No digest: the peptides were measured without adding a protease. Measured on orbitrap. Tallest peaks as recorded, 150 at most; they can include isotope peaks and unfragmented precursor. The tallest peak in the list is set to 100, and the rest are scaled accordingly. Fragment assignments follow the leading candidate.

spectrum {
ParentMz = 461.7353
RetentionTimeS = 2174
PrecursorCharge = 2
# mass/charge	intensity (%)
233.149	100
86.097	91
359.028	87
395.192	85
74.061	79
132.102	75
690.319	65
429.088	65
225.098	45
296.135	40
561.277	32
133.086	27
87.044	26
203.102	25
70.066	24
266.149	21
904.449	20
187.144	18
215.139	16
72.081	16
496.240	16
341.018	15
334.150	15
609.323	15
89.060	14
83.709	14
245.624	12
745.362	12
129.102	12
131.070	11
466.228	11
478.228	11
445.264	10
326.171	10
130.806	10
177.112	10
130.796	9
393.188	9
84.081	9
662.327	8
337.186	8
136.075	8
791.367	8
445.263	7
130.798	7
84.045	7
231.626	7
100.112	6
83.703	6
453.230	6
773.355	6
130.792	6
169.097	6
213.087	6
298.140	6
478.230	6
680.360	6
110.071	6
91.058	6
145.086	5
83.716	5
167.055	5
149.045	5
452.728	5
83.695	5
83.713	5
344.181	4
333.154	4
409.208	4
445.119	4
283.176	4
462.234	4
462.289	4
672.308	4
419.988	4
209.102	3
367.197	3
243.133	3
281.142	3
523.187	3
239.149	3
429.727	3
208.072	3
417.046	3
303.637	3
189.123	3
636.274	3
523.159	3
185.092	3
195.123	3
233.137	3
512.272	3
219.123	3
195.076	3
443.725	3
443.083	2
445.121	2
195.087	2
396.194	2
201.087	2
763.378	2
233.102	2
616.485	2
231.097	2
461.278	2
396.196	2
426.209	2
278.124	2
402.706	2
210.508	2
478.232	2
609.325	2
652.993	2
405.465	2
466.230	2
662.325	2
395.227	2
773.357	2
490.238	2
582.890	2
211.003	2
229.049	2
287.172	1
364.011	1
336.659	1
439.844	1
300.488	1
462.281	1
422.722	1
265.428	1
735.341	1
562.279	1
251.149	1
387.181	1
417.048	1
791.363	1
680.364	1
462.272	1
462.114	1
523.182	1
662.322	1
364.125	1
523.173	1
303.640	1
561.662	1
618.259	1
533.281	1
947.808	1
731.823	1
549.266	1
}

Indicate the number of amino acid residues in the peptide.
9 residues in total.

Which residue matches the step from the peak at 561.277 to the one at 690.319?
The gap equals 129.042 and corresponds to glutamate (E), which has a residue mass of 129.043.

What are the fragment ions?
y1+ +I 132.102; y2+ +T 233.149; b2+ +SH 225.098; b3+ +A 296.135; b4+ +P 393.188; b5+ +P 490.238; b5++ 245.624; b6+ +A 561.277; b6++ 281.142; b7+ +E 690.319; b8+ +T 791.367; y2-H2O+ 215.139; y3-H2O+ 344.181; y5-H2O+ 512.272; y6-H2O+ 609.323; y7-H2O+ 680.360; b3-H2O+ 278.124; b7-H2O+ 672.308; b7-H2O++ 336.659; b8-H2O+ 773.355; b8-H2O++ 387.181; a6+ 533.281; a7+ 662.325; precursor-H2O++ 452.728; int(APP) 266.149; int(PAE) 298.140; int(APPA) 337.186; int(PPAE) 395.192; int(PPAET) 496.240; imm(P) 70.066; imm(T) 74.061; imm(E-H2O) 84.045; imm(L/I) 86.097; imm(H) 110.071; int(PPAE) isotope 396.194; int(PPAE) isotope 396.196; b6+ isotope 562.279

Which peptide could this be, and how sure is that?
SHAPPAETI, probability 99%

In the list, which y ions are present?
y1 and y2.

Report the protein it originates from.
Leucine zipper protein 1 (LUZP1, Q86V48), residues 891 to 899.